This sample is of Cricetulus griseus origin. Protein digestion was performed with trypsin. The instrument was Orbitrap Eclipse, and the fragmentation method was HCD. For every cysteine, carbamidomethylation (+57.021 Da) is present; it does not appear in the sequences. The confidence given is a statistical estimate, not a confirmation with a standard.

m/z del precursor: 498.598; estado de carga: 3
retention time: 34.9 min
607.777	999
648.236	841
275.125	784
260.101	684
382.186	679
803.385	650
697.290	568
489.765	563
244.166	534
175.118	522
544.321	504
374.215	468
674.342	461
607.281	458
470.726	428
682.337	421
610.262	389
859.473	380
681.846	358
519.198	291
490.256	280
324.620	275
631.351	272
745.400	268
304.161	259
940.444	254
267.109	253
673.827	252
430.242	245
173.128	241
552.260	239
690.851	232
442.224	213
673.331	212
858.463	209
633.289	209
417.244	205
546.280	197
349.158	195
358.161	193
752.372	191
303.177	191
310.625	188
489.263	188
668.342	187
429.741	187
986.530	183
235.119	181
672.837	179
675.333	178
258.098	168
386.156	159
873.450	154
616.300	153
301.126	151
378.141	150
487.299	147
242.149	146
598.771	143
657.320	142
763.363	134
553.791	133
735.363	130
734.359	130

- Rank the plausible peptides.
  {"IQEHLQNSGLAQR": 0.99}

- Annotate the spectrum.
  y(1) at 175.118, y(2) at 303.177, y(3) at 374.215, y(4) at 487.299, y(5) at 544.321, y(6) at 631.351, y(7) at 745.400, y(8) at 873.450, y(9) at 986.530, y(12)++ at 690.851, b(2) at 242.149, y(10)-NH3++ at 553.791, y(12)-H2O++ at 681.846, y(12)-NH3++ at 682.337
Apparently also in the isolation window: HHEDEIQYHEQEIER (4+, m/z 498.73): b(2) at 275.125, y(2) at 304.161, y(3) at 417.244, b(5) at 648.236, y(5) at 674.342, y(6) at 803.385, y(7) at 940.444